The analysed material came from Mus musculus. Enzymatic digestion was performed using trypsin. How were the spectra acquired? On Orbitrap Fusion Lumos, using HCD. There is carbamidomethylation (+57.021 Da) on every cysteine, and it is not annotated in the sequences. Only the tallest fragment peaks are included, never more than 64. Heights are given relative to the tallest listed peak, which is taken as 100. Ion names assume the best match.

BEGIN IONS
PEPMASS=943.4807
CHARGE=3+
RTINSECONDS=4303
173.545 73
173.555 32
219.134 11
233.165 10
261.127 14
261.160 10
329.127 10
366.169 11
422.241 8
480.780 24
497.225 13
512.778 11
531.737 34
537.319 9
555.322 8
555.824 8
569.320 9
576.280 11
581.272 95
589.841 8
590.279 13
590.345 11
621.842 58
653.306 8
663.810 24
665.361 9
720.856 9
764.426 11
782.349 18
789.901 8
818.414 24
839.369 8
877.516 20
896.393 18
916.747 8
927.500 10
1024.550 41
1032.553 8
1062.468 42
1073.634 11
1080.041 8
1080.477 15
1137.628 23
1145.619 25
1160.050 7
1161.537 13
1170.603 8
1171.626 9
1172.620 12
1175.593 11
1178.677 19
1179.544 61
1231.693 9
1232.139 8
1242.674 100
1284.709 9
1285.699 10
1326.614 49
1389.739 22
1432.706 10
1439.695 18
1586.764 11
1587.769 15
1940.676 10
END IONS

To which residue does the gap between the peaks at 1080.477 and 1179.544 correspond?
The difference is 99.067, which corresponds to valine (V), residue mass 99.068.

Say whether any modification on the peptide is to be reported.
Yes; oxidation on M24.

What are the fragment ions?
y2+ +IS = 219.13, y3+ +M[Oxidation] = 366.17, y10+ = 1145.62, y11+ +P = 1242.67, y11++ = 621.84, y12+ +F = 1389.74, b3+ +CPA = 329.13, b6+ +PNL = 653.31, b7+ +E = 782.35, b8+ +G = 839.37, b9+ +G = 896.39, b11+ +PS = 1080.48, b12+ +V = 1179.54, b13+ +F = 1326.61, b14+ +I = 1439.70, b15+ +F = 1586.76, b22++ = 1175.59, b23++ +L = 1232.14, y11-CH4SO+ = 1178.68, y11-CH4SO++ = 589.84, b11-H2O+ = 1062.47, b12-H2O+ = 1161.54, internal FI-CO = 233.17, internal LM[Oxidation] = 261.13, internal FI = 261.16, internal PPNI = 422.24, internal PPNIKD = 665.36, y11-CH4SO++ 13C = 590.35, b15+ 13C = 1587.77

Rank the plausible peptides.
CPAPNLEGGPSVFIFPPNIKDVLM[Oxidation]IS [0.95]

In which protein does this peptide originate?
Immunoglobulin heavy constant gamma 2B (Ighg2b, P01867), residues 117 to 142; number of other genes with the same peptide: 2.

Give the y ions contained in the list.
y2, y3, y10, y11 and y12.

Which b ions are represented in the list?
b3, b6, b7, b8, b9, b11, b12, b13, b14, b15, b22 and b23.

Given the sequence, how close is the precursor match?
-3.0 ppm, based on a calculated m/z of 943.4836.